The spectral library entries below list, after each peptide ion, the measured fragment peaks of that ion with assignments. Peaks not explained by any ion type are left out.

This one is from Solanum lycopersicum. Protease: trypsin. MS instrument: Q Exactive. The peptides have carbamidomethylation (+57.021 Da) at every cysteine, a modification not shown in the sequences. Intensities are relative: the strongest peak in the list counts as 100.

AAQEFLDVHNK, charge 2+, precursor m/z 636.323
110.072 / 43% <Imm-H>
115.087 / 66% <a2>
120.081 / 84% <Imm-F>
129.103 / 100% <y1-H2O>
130.087 / 11% <y1-NH3>
143.082 / 60% <b2>
147.113 / 39% <y1>
261.156 / 58% <y2>
271.140 / 52% <b3>
329.144 / 9% <internal AQE>
351.180 / 6% <internal VHN>
352.162 / 18% <internal DVH>
381.189 / 17% <y3-NH3>
383.161 / 7% <b4-NH3>
398.215 / 98% <y3>
400.184 / 21% <b4>
405.178 / 10% <internal QEF>
436.731 / 5% <y7²⁺>
465.244 / 5% <internal LDVH>
497.284 / 55% <y4>
556.283 / 28% <y9-H2O²⁺>
556.777 / 38% <y9-NH3²⁺>
595.286 / 8% <y5-NH3>
612.312 / 70% <y5>
725.396 / 69% <y6>
872.463 / 83% <y7>
874.428 / 7% <b8>
983.495 / 21% <y8-H2O>
984.481 / 21% <y8-NH3>
1001.504 / 65% <y8>
1112.546 / 24% <y9-NH3>
Confidence: 99%

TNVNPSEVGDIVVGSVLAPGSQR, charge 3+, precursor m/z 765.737
129.102 / 6% <internal VG-CO>
157.097 / 3% <internal VG>
159.113 / 7% <internal SV-CO>
175.119 / 13% <y1>
187.108 / 21% <internal SV>
216.098 / 34% <b2>
226.118 / 19% <internal APG>
244.129 / 4% <internal VGS>
272.646 / 14% <y5²⁺>
315.167 / 16% <b3>
385.207 / 5% <internal VGDI>
401.217 / 3% <a4>
413.202 / 5% <internal PSEV>
429.211 / 14% <b4>
447.233 / 5% <y4>
527.257 / 20% <y5-NH3>
544.284 / 96% <y5>
585.254 / 12% <internal PSEVGD>
598.301 / 3% <y6-NH3>
615.320 / 73% <y6>
724.323 / 4% <b7-H2O>
728.405 / 100% <y7>
742.339 / 12% <b7>
824.383 / 5% <b8-NH3>
827.474 / 16% <y8>
841.409 / 12% <b8>
914.502 / 18% <y9>
971.526 / 59% <y10>
1013.448 / 31% <b10>
1070.594 / 35% <y11>
1109.506 / 10% <b11-NH3>
1126.536 / 25% <b11>
1208.574 / 9% <b12-NH3>
1225.606 / 12% <b12>
Confidence: 99%

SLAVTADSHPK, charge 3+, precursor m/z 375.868
110.072 / 21% <Imm-H>
129.102 / 23% <y1-H2O>
130.087 / 6% <y1-NH3>
143.118 / 50% <internal AV-CO>
147.113 / 16% <y1>
171.113 / 18% <internal AV>
173.128 / 100% <a2>
201.123 / 35% <b2>
226.156 / 6% <y2-H2O>
244.166 / 18% <y2>
468.256 / 9% <y4>
583.284 / 9% <y5>
654.321 / 9% <y6>
755.373 / 21% <y7>
Confidence: 99%

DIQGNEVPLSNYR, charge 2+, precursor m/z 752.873
136.076 / 15% <Imm-Y>
175.119 / 14% <y1>
201.123 / 38% <a2>
229.120 / 7% <b2>
357.179 / 4% <b3>
657.283 / 5% <b6>
749.394 / 100% <y6>
848.461 / 24% <y7>
977.507 / 8% <y8>
1091.542 / 5% <y9>
1148.564 / 33% <y10>
1259.596 / 7% <y11-NH3>
1276.634 / 4% <y11>
Confidence: 99%

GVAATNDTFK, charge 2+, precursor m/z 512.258
115.087 / 4% <internal AA-CO>
120.081 / 43% <Imm-F>
129.102 / 100% <a2>
130.086 / 6% <y1-NH3>
143.082 / 2% <internal AA>
147.113 / 14% <y1>
157.097 / 41% <b2>
171.113 / 2% <internal VA>
216.099 / 2% <internal TN>
228.134 / 18% <b3>
294.181 / 8% <y2>
389.694 / 3% <y7-H2O²⁺>
395.229 / 7% <y3>
425.211 / 3% <y8-H2O²⁺>
432.172 / 2% <internal TNDT>
510.255 / 6% <y4>
624.300 / 8% <y5>
707.332 / 2% <y6-H2O>
725.345 / 28% <y6>
778.367 / 2% <y7-H2O>
796.384 / 19% <y7>
849.414 / 6% <y8-H2O>
867.419 / 33% <y8>
Confidence: 99%